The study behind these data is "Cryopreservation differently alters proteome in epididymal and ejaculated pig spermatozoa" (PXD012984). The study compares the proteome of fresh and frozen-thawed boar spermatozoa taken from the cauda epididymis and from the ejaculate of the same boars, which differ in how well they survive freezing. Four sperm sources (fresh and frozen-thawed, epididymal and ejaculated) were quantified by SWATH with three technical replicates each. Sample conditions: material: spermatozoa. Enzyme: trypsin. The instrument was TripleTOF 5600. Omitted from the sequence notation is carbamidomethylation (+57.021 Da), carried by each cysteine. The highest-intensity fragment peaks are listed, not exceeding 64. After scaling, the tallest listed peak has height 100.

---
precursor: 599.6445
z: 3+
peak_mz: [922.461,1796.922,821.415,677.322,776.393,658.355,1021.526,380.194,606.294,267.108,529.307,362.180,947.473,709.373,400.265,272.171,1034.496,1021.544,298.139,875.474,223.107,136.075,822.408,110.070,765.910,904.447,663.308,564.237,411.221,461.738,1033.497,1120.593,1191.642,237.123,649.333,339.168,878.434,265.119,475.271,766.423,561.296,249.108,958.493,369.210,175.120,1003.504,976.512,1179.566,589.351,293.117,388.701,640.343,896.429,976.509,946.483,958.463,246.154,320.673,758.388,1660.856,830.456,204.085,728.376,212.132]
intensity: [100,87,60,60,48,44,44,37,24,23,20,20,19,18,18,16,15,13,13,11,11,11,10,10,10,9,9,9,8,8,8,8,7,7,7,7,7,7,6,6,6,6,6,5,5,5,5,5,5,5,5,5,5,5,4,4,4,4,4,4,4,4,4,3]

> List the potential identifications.
HEIPEAVVTYEEKPR
Reliability: 0.99

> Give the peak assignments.
110.07 = Imm-H; 136.08 = Imm-Y; 175.12 = y1; 237.12 = internal TY-CO; 265.12 = internal TY; 267.11 = b2; 272.17 = y2; 298.14 = internal PEA; 320.67 = y5-H2O++; 339.17 = b6++; 362.18 = b3-H2O; 380.19 = b3; 388.70 = b7++; 400.27 = y3; 411.22 = internal IPEA; 461.74 = y7++; 529.31 = y4; 606.29 = b5; 640.34 = y5-H2O; 649.33 = a6; 658.36 = y5; 677.32 = b6; 709.37 = y12++; 758.39 = b7-H2O; 765.91 = y13++; 776.39 = b7; 821.42 = y6; 875.47 = b8; 904.45 = y7-H2O; 922.46 = y7; 958.49 = b9-H2O; 976.51 = b9; 1003.50 = y8-H2O; 1021.53 = y8; 1120.59 = y9; 1191.64 = y10; 1796.92 = prec

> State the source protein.
Dynein axonemal heavy chain 17 (DNAH17, A0A8D0VEH4), residues 1670 to 1684; the same sequence is also encoded elsewhere (other genes: 19).

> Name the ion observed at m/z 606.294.
Peak at m/z 606.294, assigned b5: the first 5 residues (HEIPE), charge 1+.

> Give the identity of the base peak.
It is y7 at m/z 922.461: the last 7 residues (TYEEKPR), charge 1+.

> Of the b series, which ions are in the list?
b2, b3, b5, b6, b7, b8 and b9.